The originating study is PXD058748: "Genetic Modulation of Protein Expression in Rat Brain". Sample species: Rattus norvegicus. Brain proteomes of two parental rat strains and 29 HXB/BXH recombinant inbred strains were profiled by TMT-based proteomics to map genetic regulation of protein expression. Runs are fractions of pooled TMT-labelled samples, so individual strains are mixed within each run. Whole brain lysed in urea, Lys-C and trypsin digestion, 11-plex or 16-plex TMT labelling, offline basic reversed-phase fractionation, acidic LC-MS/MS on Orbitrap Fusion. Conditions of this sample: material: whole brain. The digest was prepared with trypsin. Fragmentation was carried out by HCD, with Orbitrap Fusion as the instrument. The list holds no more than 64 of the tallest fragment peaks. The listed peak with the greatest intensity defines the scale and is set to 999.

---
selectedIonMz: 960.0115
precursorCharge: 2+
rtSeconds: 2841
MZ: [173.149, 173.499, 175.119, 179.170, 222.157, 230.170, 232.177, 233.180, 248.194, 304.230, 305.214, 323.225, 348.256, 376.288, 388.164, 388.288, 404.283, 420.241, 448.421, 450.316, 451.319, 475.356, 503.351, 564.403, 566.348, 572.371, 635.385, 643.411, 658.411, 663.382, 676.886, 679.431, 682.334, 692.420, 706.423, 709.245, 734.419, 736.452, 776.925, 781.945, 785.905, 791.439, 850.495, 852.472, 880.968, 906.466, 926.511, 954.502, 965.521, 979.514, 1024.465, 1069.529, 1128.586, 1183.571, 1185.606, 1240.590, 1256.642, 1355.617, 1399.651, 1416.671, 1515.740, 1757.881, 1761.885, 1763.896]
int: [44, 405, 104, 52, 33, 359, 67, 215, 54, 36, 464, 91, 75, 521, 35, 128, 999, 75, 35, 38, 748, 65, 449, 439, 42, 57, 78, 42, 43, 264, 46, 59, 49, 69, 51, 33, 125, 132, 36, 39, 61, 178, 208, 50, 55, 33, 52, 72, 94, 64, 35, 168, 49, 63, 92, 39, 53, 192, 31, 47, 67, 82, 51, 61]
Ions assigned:
305.214	cleaved tag
376.288	a(1)
388.164	int(VC[+57.0215]AG)
404.283	b(1)
451.319	y(1)
475.356	a(2)
503.351	b(2)
564.403	y(2)
635.385	a(3)
663.382	b(3)
679.431	y(3)
706.423	a(4)
734.419	b(4)
736.452	y(4)
791.439	b(5)
850.495	y(5)
926.511	a(6)
954.502	b(6)
965.521	y(6)
1069.529	b(7)
1128.586	y(7)
1183.571	b(8)
1185.606	y(8)
1240.590	b(9)
1256.642	y(9)
1355.617	b(10)
1399.651	y(10)-17
1416.671	y(10)
1515.740	y(11)
Best candidate: [+304.2071]-VVC[+57.0215]AGYDNGDIK[+304.2071]
Assignment confidence: 99%
Mods: a TMTpro tag on the N-terminus, carbamidomethylation on C3 and a TMTpro tag on K12; Theoretical neutral mass: 1918.0115 Da; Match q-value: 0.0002; Order not shown by the fragments: none